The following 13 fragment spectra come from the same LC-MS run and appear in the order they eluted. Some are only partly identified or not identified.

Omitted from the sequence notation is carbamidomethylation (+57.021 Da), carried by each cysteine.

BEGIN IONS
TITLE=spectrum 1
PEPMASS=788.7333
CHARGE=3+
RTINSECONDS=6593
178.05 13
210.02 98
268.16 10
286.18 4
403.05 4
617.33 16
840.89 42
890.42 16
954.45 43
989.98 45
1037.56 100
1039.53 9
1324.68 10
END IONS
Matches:
  IATVAGAVGGGYAGNKVQEGMQER via the M+1 peak - 60%
Observed mass: 2363.178 Da (M+1 peak)
Matched peaks: y16^2 at 840.89; y17^2 at 890.42; y19^2 at 954.45; y20^2 at 989.98; b3 at 286.18; b3-H2O at 268.16

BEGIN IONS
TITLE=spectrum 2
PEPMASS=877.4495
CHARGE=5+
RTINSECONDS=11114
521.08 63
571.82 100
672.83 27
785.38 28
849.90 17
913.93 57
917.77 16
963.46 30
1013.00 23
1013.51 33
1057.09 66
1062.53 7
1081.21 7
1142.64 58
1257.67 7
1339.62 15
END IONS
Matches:
  RPGLFYWHTDAPQEQVVVSDGKNVTLWDPDLEQATIKK via the M+2 peak - 45%
  RPGLFYWHTDAPQEQVVVSDGKN(deam)VTLWDPDLEQATIKK via the M+1 peak - 15%
Observed mass: 4382.211 Da (M+2 peak)
Matched peaks, assuming the first: y10 at 1142.64; y10^2 at 571.82; y11 at 1257.67; b11^2 at 672.83; b13^2 at 785.38; b14^2 at 849.90; b15^2 at 913.93; b16^2 at 963.46; b17^2 at 1013.00; b18^2 at 1062.53

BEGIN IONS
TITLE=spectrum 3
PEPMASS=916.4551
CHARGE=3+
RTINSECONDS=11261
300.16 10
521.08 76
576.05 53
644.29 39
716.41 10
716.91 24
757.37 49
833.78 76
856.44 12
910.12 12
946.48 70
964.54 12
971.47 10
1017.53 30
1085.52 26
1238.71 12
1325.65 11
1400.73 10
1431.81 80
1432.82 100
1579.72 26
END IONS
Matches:
  VAEVFHSVAAKYDLMNDVLSGGMHR via the M+1 peak - 90%
Observed mass: 2746.343 Da (M+1 peak)
Matched peaks: y6 at 644.29; y7 at 757.37; y8 at 856.44; y9 at 971.47; y10 at 1085.52; b3 at 300.16; parent-H2O^3 at 910.12

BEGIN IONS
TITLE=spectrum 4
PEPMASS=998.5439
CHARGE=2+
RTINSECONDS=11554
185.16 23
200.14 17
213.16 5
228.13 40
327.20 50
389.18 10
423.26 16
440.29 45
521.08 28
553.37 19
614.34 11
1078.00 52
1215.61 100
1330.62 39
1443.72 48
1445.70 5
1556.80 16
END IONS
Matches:
  QVVLILDPQAVASADMTPK - 85%
Observed mass: 1995.073 Da
Matched peaks: y12 at 1215.61; y13 at 1330.62; y14 at 1443.72; y15 at 1556.80; b2 at 228.13; b3 at 327.20; b4 at 440.29; b5 at 553.37; b4-NH3 at 423.26; a2 at 200.14; internal VL-CO at 185.16; internal VL at 213.16

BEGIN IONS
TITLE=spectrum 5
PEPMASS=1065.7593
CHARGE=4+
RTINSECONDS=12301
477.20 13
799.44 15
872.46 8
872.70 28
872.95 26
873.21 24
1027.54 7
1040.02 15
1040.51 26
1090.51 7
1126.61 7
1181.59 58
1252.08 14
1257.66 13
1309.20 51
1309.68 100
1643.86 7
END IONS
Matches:
  MGGLELGHGSDLDLVFIHDGDPQAETDGAKPIDSAQFFTR via the M+3 peak - 60%
Observed mass: 4259.008 Da (M+3 peak)
Matched peaks: y10 at 1181.59; y11 at 1309.68; y19^2 at 1040.02; y23^2 at 1252.08

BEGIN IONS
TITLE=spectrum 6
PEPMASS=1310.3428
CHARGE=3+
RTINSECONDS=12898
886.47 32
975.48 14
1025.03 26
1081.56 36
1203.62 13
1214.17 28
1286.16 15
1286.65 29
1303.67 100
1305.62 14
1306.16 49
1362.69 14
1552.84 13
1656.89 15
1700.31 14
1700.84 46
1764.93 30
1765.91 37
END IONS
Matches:
  KGSGVVTAADIQLDHDVEIVNPDHVIANLASNGALNMK via the M+3 peak - 55%
Observed mass: 3928.007 Da (M+3 peak)
Matched peaks: y12 at 1203.62; y15 at 1552.84; y17 at 1764.93; y24^2 at 1286.16; b10 at 886.47; b21^2 at 1081.56; parent-NH3^3 at 1303.67; y24^2 M+1 at 1286.65

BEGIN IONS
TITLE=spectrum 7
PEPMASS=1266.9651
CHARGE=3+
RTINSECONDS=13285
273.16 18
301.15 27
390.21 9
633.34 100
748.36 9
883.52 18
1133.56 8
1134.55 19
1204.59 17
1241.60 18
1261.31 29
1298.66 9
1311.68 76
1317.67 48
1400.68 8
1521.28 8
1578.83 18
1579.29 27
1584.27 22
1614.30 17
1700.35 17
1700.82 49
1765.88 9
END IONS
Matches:
  GSGVVTAADIQLDHDVEIVNPDHVIANLASN(deam)GALNMK - 90%
Observed mass: 3797.873 Da
Matched peaks: y6 at 633.34; y7 at 748.36; y11 at 1133.56; y12 at 1204.59; y13 at 1317.67; y17 at 1765.88; y26^2 at 1400.68; y28^2 at 1521.28; y30^2 at 1614.30; y32^2 at 1700.35; b4 at 301.15; b24^2 at 1241.60; a4 at 273.16; parent-NH3^3 at 1261.31

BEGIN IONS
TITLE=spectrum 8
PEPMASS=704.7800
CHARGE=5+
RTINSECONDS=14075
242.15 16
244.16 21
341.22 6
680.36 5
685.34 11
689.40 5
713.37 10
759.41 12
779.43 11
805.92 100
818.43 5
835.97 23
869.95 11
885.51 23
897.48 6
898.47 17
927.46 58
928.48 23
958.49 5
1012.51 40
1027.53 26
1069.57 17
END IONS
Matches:
  IVLSAGAGTEGLLQALGLDQPAMQTRPLHMVMAK via the M+2 peak - 60%
Observed mass: 3518.864 Da (M+2 peak)
Matched peaks: y14^2 at 805.92; y15^2 at 869.95; y16^2 at 927.46; y18^2 at 1012.51; internal LQ at 242.15; internal PAMQTR at 685.34

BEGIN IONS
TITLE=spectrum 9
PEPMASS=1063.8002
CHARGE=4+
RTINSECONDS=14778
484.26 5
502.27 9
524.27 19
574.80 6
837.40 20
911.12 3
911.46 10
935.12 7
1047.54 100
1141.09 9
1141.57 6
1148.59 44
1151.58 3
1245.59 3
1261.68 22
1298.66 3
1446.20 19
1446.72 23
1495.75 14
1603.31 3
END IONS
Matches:
  LGMTVIEGDVEISKLDRFVEAGACGTAAVITPIGGIEYNGK via the M+1 peak - 25%
  AHLEVLAALDDNLLIDAVQKAGYSASLPQSTKDDQSAVQR via the M+1 peak - 15%
Observed mass: 4251.172 Da (M+1 peak)
Matched peaks, assuming the first: y8 at 837.40; y10 at 1047.54; y10^2 at 524.27; y11 at 1148.59; y11^2 at 574.80; y12 at 1261.68; b5 at 502.27; b29^2 at 1495.75; b5-H2O at 484.26

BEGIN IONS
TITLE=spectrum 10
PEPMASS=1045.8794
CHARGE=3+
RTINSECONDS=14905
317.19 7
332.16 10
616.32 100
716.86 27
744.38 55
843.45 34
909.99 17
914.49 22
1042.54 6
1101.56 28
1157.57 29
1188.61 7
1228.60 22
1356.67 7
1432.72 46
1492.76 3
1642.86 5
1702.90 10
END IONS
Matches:
  AFAEFLLKGEADSLPIPFSPMSGVSAPSLR via the M+1 peak - 50%
  AFAEFLLKGEADSLPIPFSPM(ox)AGVSAPSLR via the M+1 peak - 10%
Observed mass: 3134.616 Da (M+1 peak)
Matched peaks, assuming the first: y11 at 1101.56; y12 at 1188.61; y14 at 1432.72; y14^2 at 716.86; y16 at 1642.86; b14 at 1492.76; b16 at 1702.90; b16-NH3^2 at 843.45; internal PFS at 332.16

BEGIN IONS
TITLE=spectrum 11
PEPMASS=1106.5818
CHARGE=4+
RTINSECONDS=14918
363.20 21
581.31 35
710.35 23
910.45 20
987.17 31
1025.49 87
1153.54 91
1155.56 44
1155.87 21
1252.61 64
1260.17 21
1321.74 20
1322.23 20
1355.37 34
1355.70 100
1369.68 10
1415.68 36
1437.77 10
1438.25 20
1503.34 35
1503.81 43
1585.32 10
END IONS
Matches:
  EGGLPIIEVRPQGLPAYRVELPDAAYSLYVQDSLEFASTR via the M+3 peak - 70%
  EGGLPIIEVRPQGLAPYRVELPDAAYSLYVQDSLEFASTR via the M+3 peak - 10%
  EGGLPIIEVRPQ(deam)GLPAYRVELPDAAYSLYVQDSLEFASTR via the M+2 peak - 5%
Observed mass: 4422.298 Da (M+3 peak)
Matched peaks, assuming the first: y3 at 363.20; y5 at 581.31; y6 at 710.35; y8 at 910.45; y9 at 1025.49; y10 at 1153.54; y11 at 1252.61; y12 at 1415.68; y36^3 at 1355.37; b25^2 at 1321.74; b27-H2O^2 at 1437.77; b27-NH3^2 at 1438.25; y36^3 M+1 at 1355.70

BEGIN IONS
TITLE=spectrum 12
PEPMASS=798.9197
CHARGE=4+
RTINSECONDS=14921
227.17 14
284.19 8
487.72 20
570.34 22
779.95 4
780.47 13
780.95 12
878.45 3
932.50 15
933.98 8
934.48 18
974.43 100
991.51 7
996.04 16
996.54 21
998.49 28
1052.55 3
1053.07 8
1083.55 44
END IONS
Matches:
  KAWAIPVLLFGAHWGSQQLLPSDADQWR via the M+2 peak - 50%
  KAWAIPVLLFGAHWGSQ(deam)QLLPSDADQWR via the M+1 peak - 10%
Observed mass: 3191.650 Da (M+2 peak)
Matched peaks, assuming the first: y8 at 974.43; y8^2 at 487.72; b5 at 570.34; b18^2 at 996.04; internal LL at 227.17; b18^2 M+1 at 996.54

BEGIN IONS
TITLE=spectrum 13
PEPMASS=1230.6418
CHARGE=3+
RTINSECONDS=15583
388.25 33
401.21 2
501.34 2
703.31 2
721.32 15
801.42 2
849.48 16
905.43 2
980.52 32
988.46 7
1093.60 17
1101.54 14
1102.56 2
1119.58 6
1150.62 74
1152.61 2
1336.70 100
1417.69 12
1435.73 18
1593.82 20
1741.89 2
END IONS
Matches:
  TMSSGTGVLATIGSTAPFVGLFGTVWGIMNSFIGIAK via the M+1 peak - 85%
Observed mass: 3688.904 Da (M+1 peak)
Matched peaks: y4 at 388.25; y5 at 501.34; y8 at 849.48; y9 at 980.52; y10 at 1093.60; y11 at 1150.62; y12 at 1336.70; y15 at 1593.82; b8 at 721.32; b10 at 905.43; b12 at 1119.58; b8-H2O at 703.31; b11-H2O at 988.46; b12-H2O at 1101.54; b16-H2O at 1417.69

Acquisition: Origin (species): Pseudomonas putida KT2440. Experimental condition: strain: PaW85 (KT2440 isogenic); material: whole cells; genotype: wild type; medium: M9 glucose + casamino acids; time: mid-log phase. Cleaved with trypsin. Instrument for these spectra: LTQ Orbitrap XL.